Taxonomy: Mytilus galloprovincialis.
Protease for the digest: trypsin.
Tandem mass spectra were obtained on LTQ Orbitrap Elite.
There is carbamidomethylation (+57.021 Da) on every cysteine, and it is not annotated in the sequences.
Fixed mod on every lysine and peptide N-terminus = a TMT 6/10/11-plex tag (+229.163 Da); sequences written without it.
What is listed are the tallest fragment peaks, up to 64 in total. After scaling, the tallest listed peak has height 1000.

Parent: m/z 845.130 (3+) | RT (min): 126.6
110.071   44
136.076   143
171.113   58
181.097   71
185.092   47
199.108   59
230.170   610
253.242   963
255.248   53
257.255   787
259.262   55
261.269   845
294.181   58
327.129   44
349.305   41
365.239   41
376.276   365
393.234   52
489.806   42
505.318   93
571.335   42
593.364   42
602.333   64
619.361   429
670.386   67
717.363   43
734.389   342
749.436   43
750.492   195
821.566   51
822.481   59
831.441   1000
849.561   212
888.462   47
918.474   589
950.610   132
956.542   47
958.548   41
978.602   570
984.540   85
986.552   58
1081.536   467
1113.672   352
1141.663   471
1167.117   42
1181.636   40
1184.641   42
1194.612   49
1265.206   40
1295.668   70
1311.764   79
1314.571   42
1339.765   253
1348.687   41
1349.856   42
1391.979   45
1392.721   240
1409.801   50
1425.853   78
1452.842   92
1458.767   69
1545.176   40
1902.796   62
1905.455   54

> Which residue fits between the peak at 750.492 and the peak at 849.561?
The interval measures 99.069 and matches valine (V), residue mass 99.068.

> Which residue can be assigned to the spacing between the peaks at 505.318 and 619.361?
Subtraction gives 114.043, which matches the residue mass of asparagine (N) (114.043).

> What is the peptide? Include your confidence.
1) YKVEYPTLYSPDNEK (very high, 99%)

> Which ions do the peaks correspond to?
y1+ (376.276) | y2+ (505.318) | y3+ (619.361) | y4+ (734.389) | y5+ (831.441) | y6+ (918.474) | y7+ (1081.536) | y8+ (1194.612) | y9+ (1295.668) | y10+ (1392.721) | b1+ (393.234) | b2+ (750.492) | b3+ (849.561) | b4+ (978.602) | b4++ (489.806) | b5+ (1141.663) | b5++ (571.335) | b7+ (1339.765) | b7++ (670.386) | b8+ (1452.842) | y3-NH3+ (602.333) | y4-NH3+ (717.363) | a1+ (365.239) | a3+ (821.566) | a4+ (950.610) | a5+ (1113.672) | a7+ (1311.764) | internal PT-CO (171.113) | internal PT-H2O (181.097) | internal SP (185.092) | internal PT (199.108) | internal PDN (327.129) | internal KVEY (749.436) | imm Y (136.076) | whole tag (230.170)